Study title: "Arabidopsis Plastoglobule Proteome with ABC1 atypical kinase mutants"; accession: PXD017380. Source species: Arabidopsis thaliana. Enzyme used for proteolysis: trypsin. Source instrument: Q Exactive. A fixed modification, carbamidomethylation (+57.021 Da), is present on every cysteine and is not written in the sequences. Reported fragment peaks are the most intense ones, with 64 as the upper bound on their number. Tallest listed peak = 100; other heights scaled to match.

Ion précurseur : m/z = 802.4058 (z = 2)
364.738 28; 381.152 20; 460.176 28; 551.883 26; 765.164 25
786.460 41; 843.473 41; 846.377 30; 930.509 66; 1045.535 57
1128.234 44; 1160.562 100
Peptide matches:
- TLTQDDSGPTTVNVR | fairly high
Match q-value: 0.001
Measured neutral mass: 1602.797 Da
Specificity: one end was not made by the enzyme
Residues the ladder does not order: T1-Q4, P9-R15
Peaks accounted for:
786.460 → y7
843.473 → y8
930.509 → y9
1045.535 → y10
1160.562 → y11